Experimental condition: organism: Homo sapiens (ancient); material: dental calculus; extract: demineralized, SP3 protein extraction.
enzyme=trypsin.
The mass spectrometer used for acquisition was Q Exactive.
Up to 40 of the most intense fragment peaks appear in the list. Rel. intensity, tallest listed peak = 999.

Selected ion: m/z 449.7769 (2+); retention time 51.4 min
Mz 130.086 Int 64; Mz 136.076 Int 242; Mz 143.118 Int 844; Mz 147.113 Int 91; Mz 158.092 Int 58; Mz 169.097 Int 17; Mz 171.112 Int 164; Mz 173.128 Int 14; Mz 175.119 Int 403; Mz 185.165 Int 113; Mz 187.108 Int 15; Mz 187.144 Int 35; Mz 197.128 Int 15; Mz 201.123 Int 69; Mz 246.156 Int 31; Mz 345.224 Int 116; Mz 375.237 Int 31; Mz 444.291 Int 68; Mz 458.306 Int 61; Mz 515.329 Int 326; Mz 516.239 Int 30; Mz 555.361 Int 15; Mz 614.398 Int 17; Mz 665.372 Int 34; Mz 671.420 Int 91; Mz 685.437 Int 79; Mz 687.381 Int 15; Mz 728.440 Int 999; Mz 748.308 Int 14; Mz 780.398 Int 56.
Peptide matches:
1. GIGGVAVGIR [99%]
Modified residues: none | Precursor error: -0.4 ppm | Precursor neutral mass: 897.539 Da | Order not fixed by the main ion series: G1-I2, G8-I9
Peak annotations: 143.118 = a2, 158.092 = y1-NH3, 171.112 = b2, 175.119 = y1, 345.224 = y3, 444.291 = y4, 515.329 = y5, 614.398 = y6, 671.420 = y7, 728.440 = y8